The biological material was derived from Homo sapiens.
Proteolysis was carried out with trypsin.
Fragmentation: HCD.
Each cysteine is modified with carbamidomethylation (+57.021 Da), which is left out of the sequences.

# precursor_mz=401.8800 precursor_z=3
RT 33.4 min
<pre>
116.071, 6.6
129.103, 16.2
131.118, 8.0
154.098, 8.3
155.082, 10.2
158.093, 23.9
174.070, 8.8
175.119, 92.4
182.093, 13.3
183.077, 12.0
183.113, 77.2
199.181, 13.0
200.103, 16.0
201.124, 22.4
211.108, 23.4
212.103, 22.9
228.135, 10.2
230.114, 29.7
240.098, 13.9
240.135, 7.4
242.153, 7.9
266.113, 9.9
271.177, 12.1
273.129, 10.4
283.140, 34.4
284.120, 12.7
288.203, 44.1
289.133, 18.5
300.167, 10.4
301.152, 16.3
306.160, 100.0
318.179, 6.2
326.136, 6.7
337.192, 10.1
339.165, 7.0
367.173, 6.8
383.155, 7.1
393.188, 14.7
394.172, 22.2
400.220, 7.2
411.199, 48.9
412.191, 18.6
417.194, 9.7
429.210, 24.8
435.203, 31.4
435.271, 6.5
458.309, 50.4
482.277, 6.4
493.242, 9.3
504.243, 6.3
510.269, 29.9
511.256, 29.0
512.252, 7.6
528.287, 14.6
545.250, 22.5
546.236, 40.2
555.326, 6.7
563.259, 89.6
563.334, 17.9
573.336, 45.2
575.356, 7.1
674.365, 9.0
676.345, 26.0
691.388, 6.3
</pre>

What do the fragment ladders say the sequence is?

The precursor appears at m/z 401.8800 with charge 3+; its neutral mass is 1202.618 Da.

y ions read from the C-terminal end; the starting point is water plus a proton (19.018):
y1 175.119: +156.101 = R
y2 306.160: +131.041 = M
y3 435.203: +129.043 = E
y4 563.259: +128.056 = Q
y5 676.345: +113.086 = L/I
Spacing between the final y ion and MH+: 527.28 = an open gap

b series, read from the N-terminus, beginning at a proton (1.007):
b2 200.103: +199.096 = a gap that fits A + Q (order open)
b3 301.152: +101.049 = T
b4 429.210: +128.058 = Q

From b 429.210, y 676.345 and the neutral mass: 99.08 = V

These singly charged ions give only part of the sequence: {199.096}TQVLQEMR. L is written for L/I.

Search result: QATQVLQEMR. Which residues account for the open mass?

QA weighs 199.096, for the gap of 199.096.
Total: 1202.608 Da calculated, 1202.618 Da from the precursor.

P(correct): 0.90
Fragment matches: y1-NH3 158.093, y1 175.119, b2-H2O 182.093, b2-NH3 183.077, b2 200.103, internal TQ-H2O 212.103, internal QV 228.135, internal TQ 230.114, internal LQ 242.153, y4-H2O²⁺ 273.129, b3-H2O 283.140, y2-NH3 289.133, b3 301.152, y2 306.160, internal ATQV 400.220, b4-H2O 411.199, y3-H2O 417.194, b4 429.210, y3 435.203, b5-H2O 510.269, b5-NH3 511.256, y4-H2O 545.250, y4-NH3 546.236, y4 563.259, y5 676.345